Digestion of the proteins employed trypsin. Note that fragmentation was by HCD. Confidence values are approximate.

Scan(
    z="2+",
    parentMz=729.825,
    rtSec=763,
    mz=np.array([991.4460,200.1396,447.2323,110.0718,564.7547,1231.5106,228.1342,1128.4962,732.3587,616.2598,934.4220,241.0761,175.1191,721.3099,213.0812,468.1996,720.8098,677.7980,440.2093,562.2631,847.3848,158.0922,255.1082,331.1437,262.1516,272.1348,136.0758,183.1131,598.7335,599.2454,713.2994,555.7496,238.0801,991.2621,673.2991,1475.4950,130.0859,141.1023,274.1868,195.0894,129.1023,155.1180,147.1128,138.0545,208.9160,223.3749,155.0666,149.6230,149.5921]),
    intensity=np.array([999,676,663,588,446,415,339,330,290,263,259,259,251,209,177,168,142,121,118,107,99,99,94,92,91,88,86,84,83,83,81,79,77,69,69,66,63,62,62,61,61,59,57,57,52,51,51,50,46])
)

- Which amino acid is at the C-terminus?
  Residue: arginine (R).

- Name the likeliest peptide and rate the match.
  * NICHGSDAVDSANR: 99%

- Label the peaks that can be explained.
  y10: 991.4460
a2: 200.1396
y4: 447.2323
imm H: 110.0718
y11 2+: 564.7547
y12: 1231.5106
b2: 228.1342
y11: 1128.4962
y7: 732.3587
y12 2+: 616.2598
y9: 934.4220
int CH: 241.0761
y1: 175.1191
parent-NH3 2+: 721.3099
int CH-CO: 213.0812
b4: 468.1996
parent-H2O 2+: 720.8098
a4: 440.2093
y5: 562.2631
y8: 847.3848
y1-NH3: 158.0922
b3: 331.1437
y2-NH3: 272.1348
y11-H2O 2+: 555.7496
int HG: 195.0894

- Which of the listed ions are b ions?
  b2, b3 and b4.